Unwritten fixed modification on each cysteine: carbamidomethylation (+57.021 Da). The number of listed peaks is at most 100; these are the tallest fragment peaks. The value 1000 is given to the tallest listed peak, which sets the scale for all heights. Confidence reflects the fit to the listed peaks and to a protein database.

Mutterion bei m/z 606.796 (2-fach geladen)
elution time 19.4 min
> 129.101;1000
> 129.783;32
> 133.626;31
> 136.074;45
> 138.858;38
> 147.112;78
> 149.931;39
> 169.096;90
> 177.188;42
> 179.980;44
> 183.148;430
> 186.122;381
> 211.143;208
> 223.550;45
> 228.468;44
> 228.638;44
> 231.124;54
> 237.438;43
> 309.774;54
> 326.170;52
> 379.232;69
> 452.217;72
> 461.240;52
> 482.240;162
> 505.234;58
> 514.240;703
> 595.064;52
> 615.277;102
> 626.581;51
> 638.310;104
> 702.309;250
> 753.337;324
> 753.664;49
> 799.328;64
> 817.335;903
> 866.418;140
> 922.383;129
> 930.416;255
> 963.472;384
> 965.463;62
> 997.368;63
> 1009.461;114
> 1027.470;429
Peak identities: 129.10 = y1-H2O | 136.07 = imm(Y) | 147.11 = y1 | 169.10 = b2-NH3 | 183.15 = internal PL-CO | 186.12 = b2 | 211.14 = internal PL | 326.17 = internal PLN[+0.9840] | 379.23 = b4-NH3 | 452.22 = y4 | 482.24 = y9-CH4SO²⁺ | 505.23 = y9-H2O²⁺ | 514.24 = y9²⁺ | 615.28 = y5 | 638.31 = y6-CH4SO | 702.31 = y6 | 753.34 = y7-CH4SO | 799.33 = y7-H2O | 817.34 = y7 | 866.42 = y8-CH4SO | 930.42 = y8 | 963.47 = y9-CH4SO | 1009.46 = y9-H2O | 1027.47 = y9
Best match: GKPLN[+0.9840]SYGM[+15.9949]TK [firm]
PTMs: deamidation on N5 and oxidation on M9; Calculated monoisotopic mass: 1211.5856 Da; Explained intensity: 87%; From protein: DNA topoisomerase (ATP-hydrolyzing) (Fjoh_2473, A5FH12); Location: 442-452; Organism: Flavobacterium johnsoniae; Observed mass: 1211.577 Da; Residues the ladder does not order: G1-K2, G8-T10

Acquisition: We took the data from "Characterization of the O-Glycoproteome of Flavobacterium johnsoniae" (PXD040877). Taxon: Flavobacterium johnsoniae UW101. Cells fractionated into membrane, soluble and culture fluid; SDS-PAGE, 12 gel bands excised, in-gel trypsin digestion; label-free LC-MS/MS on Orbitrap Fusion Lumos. Experimental condition: strain: UW101; material: soluble fraction; extract: SDS-PAGE gel bands, trypsin digest. Proteolysis: trypsin. Tandem mass spectra were obtained on Orbitrap Fusion Lumos.